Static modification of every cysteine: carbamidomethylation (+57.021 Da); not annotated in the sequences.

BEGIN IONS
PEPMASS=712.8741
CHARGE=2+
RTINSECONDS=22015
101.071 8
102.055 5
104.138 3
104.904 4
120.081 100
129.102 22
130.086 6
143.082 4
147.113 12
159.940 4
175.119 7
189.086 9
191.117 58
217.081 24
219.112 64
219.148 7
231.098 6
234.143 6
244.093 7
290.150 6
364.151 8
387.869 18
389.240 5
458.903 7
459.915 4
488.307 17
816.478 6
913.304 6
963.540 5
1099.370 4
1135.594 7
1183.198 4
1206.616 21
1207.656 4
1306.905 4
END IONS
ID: FAAGDFTQVVLEK
ID confidence: 99%
Modifications: none | Error: -0.8 ppm | Intensity explained: 71% | Bond coverage: 7 of 12
Fragment matches: 147.113 = y1, 389.240 = y3, 488.307 = y4, 816.478 = y7, 963.540 = y8, 1135.594 = y10, 219.112 = b2, 290.150 = b3, 129.102 = y1-H2O, 130.086 = y1-NH3, 191.117 = a2, 143.082 = internal AA, 244.093 = internal AGD, 364.151 = internal DFT, 101.071 = imm. Q, 102.055 = imm. E, 120.081 = imm. F

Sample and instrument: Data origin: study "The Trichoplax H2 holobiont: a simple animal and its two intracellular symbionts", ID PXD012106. Material from Trichoplax sp. H2 was analysed. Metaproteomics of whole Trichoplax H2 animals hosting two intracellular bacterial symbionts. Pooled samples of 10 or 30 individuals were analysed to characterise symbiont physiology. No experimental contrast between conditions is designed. Recorded for this sample: material: whole animals. The digesting enzyme was trypsin. The fragmentation method was HCD, and the measurements were made on Q Exactive.